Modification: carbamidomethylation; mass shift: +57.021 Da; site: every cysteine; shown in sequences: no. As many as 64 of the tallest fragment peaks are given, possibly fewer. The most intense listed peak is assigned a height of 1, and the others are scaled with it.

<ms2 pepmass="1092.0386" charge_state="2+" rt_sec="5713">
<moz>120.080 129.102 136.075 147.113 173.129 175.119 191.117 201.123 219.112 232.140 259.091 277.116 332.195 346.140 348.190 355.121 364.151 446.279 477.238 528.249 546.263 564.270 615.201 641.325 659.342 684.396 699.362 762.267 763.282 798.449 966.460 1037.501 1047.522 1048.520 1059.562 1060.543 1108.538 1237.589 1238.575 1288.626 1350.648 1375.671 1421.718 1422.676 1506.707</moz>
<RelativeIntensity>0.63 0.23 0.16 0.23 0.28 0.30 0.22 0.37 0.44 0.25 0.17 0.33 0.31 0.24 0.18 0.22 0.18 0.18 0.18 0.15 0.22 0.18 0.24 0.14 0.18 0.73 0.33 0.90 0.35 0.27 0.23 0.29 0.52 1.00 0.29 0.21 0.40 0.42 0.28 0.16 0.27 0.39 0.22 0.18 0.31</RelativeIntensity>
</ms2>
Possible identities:
1. SLFESIMSTQSSSNPNNVLK, 99%
Chemical formula: C92H151N25O34S
Precursor error: +2.3 ppm
Bonds covered: 12 of 19
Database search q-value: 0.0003
Source protein: Phosphoribosylformylglycinamidine synthase (Pfas, D4AB17)
Precursor neutral mass: 2182.063 Da
Matched peaks:
120.080 → immonium F
129.102 → y1-H2O+
147.113 → y1+
173.129 → a2+
201.123 → b2+
277.116 → FE internal
346.140 → FES-H2O internal
348.190 → b3+
364.151 → FES internal
477.238 → b4+
546.263 → b5-H2O+
564.270 → b5+
659.342 → b6-H2O+
684.396 → y6+
798.449 → y7+
1048.520 → y19++
1059.562 → y10+
1288.626 → y12+
1375.671 → y13+
1506.707 → y14+

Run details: The origin of the sample is Rattus norvegicus. Recorded for this sample: material: neonatal cardiomyocyte and sympathetic neuron co-culture cells; treatment: co-culture with sympathetic stellate neurons. Proteolysis was carried out with trypsin. Instrument of acquisition: Q Exactive.